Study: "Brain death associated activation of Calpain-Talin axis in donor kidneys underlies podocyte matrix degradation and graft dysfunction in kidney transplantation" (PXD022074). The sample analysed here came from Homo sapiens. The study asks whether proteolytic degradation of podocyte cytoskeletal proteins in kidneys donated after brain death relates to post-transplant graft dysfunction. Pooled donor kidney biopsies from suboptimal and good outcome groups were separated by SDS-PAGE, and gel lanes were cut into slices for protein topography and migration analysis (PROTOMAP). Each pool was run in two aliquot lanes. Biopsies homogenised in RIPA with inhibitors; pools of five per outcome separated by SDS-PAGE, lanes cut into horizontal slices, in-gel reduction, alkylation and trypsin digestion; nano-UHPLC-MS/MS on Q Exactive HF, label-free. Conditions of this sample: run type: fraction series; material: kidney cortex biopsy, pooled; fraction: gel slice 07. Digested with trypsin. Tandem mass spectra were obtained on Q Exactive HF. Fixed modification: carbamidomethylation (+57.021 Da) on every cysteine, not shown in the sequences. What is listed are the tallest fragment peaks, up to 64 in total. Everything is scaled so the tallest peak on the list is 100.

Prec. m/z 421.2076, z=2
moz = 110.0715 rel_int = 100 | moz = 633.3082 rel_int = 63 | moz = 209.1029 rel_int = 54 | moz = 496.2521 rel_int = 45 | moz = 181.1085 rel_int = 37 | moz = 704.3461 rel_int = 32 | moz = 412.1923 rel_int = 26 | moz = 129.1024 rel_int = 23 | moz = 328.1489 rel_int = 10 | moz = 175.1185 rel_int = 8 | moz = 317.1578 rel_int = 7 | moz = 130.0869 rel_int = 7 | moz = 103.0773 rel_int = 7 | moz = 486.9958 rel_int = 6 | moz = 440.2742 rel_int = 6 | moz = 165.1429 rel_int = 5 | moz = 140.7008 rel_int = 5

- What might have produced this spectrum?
  HAHFSSR, probability 99%

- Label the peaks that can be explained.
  {"y1": 175.1185, "y4": 496.2521, "y5": 633.3082, "y5^2": 317.1578, "y6": 704.3461, "b2": 209.1029, "b3-H2O": 328.1489, "a2": 181.1085, "immonium H": 110.0715}

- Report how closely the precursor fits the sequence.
  The theoretical m/z is 421.2068, which gives an error of +1.9 ppm.

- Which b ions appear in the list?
  b2.

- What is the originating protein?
  Unconventional myosin-Id (MYO1D, O94832), residues 482 to 488.